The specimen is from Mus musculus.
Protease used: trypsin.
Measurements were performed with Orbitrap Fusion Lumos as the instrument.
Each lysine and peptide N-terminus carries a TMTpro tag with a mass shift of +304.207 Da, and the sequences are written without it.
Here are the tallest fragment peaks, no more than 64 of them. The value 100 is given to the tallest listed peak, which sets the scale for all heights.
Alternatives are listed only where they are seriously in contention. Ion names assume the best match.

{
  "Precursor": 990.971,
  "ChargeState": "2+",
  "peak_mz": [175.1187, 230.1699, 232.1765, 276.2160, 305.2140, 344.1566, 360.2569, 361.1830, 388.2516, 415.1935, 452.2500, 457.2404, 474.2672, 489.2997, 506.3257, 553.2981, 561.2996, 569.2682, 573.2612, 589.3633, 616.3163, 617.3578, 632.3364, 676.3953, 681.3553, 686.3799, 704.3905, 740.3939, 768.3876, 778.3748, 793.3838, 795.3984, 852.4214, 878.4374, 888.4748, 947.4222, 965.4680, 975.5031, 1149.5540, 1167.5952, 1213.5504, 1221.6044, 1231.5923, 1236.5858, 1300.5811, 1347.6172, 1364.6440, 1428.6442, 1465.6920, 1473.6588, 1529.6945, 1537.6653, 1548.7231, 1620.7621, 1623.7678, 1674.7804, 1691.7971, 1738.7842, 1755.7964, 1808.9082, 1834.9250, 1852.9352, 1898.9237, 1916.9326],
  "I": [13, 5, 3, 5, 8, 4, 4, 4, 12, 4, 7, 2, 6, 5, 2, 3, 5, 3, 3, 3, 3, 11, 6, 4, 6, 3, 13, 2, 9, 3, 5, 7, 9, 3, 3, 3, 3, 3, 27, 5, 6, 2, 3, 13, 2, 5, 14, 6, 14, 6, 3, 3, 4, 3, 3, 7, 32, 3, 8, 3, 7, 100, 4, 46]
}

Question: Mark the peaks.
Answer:
175.1187,y1+
361.1830,y3+
474.2672,y4+
561.2996,y5+
632.3364,y6+
795.3984,y7+
1213.5504,y11+
1300.5811,y12+
1428.6442,y13+
1529.6945,y14+
452.2500,b1+
553.2981,b2+
681.3553,b3+
768.3876,b4+
1620.7621,b12+
344.1566,y3-NH3+
457.2404,y4-NH3+
778.3748,y7-NH3+
878.4374,y8-CH4SO+
965.4680,y9-CH4SO+
1149.5540,y11-CH4SO+
1236.5858,y12-CH4SO+
1364.6440,y13-CH4SO+
1465.6920,y14-CH4SO+
489.2997,b2-CH4SO+
617.3578,b3-CH4SO+
704.3905,b4-CH4SO+
888.4748,b6-CH4SO+
975.5031,b7-CH4SO+
740.3939,a4+
305.2140,intact tag

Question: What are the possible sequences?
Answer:
* M(ox)TQSPSSM(ox)YASLGER: 99%